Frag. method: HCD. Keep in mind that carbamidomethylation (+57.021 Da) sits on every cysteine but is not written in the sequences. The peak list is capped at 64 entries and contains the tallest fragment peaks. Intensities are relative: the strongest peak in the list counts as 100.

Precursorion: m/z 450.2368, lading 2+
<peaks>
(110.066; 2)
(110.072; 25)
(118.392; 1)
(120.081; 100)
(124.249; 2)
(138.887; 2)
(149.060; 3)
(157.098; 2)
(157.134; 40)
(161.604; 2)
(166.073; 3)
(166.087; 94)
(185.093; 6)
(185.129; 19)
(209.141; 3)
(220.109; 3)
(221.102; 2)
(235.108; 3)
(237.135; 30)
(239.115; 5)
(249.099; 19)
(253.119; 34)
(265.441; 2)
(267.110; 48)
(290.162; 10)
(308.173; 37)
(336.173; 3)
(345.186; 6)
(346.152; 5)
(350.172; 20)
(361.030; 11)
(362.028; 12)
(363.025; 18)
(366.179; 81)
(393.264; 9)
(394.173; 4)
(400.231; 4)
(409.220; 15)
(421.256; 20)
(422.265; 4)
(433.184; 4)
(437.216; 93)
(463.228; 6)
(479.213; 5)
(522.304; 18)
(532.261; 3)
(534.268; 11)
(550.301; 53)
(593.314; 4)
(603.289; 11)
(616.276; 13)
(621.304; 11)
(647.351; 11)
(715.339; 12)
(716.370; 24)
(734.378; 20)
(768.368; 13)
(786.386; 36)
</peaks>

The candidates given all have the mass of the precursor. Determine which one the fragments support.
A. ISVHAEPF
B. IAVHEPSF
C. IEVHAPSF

IAVHEPSF, labeled B. Matches (b and y ions) = 5 for A, 12 for B and 7 for C.

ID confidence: 99%
Ion assignments:
  110.07 H immonium
  120.08 F immonium
  157.10 PS-CO internal
  157.13 a2
  166.09 y1
  185.09 PS internal
  185.13 b2
  209.14 VH-CO internal
  235.11 y2-H2O
  237.14 VH internal
  239.12 HE-CO internal
  249.10 HE-H2O internal
  253.12 y2
  267.11 HE internal
  308.17 AVH internal
  350.17 y3
  366.18 VHE internal
  393.26 a4
  421.26 b4
  437.22 AVHE internal
  463.23 VHEP internal
  479.21 y4
  522.30 a5
  550.30 b5
  616.28 y5
  647.35 b6
  715.34 y6
  716.37 b7-H2O
  734.38 b7
  768.37 y7-H2O
  786.39 y7